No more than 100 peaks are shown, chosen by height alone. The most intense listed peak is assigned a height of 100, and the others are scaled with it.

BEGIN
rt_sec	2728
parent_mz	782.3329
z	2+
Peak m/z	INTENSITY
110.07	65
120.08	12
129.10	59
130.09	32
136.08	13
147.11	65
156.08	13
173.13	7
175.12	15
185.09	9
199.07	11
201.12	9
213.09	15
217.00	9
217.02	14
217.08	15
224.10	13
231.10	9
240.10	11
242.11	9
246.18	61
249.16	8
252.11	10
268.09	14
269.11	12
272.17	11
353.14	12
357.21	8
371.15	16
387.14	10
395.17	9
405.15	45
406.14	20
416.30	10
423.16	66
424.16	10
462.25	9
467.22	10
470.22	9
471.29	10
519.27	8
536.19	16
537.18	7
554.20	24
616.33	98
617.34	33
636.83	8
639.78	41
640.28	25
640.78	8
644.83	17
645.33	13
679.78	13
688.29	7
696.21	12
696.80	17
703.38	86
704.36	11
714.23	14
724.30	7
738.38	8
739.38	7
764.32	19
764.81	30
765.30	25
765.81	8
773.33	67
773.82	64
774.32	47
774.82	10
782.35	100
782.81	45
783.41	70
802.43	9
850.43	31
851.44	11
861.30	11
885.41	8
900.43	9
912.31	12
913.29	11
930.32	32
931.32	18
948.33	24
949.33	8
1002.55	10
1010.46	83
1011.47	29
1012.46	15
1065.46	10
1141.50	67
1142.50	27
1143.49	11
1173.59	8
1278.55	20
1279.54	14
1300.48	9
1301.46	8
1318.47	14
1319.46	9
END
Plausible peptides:
#1 [+42.0106]-ENHMC[+57.0215]FSPGSEVK	0.85
Modified residues: acetylation on the N-terminus and carbamidomethylation on C5
Calculated monoisotopic mass: 1562.6494 Da
Precursor error: +1.2 ppm
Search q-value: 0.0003
Interpreted peaks: immonium H at 110.07, immonium F at 120.08, y1-H2O at 129.10, y1-NH3 at 130.09, y1 at 147.11, int(SP) at 185.09, int(SE-H2O) at 199.07, int(SE) at 217.08, int(SPG-H2O) at 224.10, int(SPG) at 242.11, y2 at 246.18, int(NH) at 252.11, b2-H2O at 268.09, int(HM) at 269.11, y3-H2O at 357.21, int(PGSE) at 371.15, a3 at 395.17, b3-H2O at 405.15, b3-NH3 at 406.14, b3 at 423.16, b3 isotope at 424.16, y4 at 462.25, int(PGSEV) at 470.22, y5 at 519.27, b4-H2O at 536.19, b4-NH3 at 537.18, b4 at 554.20, y6 at 616.33, y6 isotope at 617.34, y11++ at 639.78, y11++ isotope at 640.28, y12-NH3++ at 688.29, b5-H2O at 696.21, y12++ at 696.80, b5 at 714.23, p-H2O++ at 773.33, y8 at 850.43, y8 isotope at 851.44, b6 at 861.30, b7-H2O at 930.32, b7-H2O isotope at 931.32, b7 at 948.33, b7 isotope at 949.33, y9 at 1010.46, y9 isotope at 1011.47, y10 at 1141.50, y10 isotope at 1142.50, y11 at 1278.55, b11-H2O at 1300.48, b11-NH3 at 1301.46, b11 at 1318.47

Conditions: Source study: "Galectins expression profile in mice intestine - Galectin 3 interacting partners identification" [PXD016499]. The sample derives from Mus musculus. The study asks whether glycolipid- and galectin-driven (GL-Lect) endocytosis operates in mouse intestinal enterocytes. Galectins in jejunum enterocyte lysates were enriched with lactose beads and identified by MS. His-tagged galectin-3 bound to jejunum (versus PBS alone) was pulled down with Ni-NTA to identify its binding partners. Recorded for this sample: strain: C57BL/6; material: jejunum enterocytes. The protein sample was treated with trypsin for digestion. Which fragmentation method? HCD.